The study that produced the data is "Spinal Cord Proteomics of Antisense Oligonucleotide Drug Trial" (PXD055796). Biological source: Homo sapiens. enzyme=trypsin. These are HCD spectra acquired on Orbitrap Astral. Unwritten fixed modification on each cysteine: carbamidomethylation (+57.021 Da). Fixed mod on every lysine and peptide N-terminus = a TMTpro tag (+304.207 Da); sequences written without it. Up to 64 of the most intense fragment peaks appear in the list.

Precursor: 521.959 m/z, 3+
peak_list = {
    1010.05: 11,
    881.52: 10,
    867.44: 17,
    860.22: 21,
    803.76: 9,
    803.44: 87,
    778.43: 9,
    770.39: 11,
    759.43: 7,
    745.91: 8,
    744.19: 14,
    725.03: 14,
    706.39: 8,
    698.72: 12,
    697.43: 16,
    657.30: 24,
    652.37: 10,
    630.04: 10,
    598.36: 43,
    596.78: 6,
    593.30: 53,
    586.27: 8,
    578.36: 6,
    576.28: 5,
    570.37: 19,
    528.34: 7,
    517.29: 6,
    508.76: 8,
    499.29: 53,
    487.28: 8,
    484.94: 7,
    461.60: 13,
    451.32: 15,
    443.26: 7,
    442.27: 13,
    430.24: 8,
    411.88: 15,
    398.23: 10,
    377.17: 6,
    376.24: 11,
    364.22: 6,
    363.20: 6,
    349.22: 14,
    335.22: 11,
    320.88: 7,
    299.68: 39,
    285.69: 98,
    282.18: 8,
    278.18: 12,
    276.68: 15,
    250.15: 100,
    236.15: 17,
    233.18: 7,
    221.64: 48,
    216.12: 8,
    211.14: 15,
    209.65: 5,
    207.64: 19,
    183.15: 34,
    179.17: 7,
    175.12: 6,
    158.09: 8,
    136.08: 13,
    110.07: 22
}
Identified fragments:
y1 +R 175.12
y4 +TYM[+15.9949] 586.27
y5 +A 657.30
y6 +L 770.39
y7 +P 867.44
b1 +H 442.27
b1 2+ 221.64
b2 +G 499.29
b2 2+ 250.15
b3 +V 598.36
b3 2+ 299.68
b4 +V 697.43
b4 2+ 349.22
y1-NH3 158.09
y5-CH4SO 593.30
y6-CH4SO 706.39
y7-CH4SO 803.44
a3 570.37
int PLA 282.18
imm(H) 110.07
imm(Y) 136.08
Sequence: HGVVPLATYM[+15.9949]R (secure, 99%)
Theoretical neutral mass: 1562.8564 Da
Explained intensity: 53%
From protein: Large ribosomal subunit protein eL21 (RPL21, P46778)
Residues: 22-32
Organism: Homo sapiens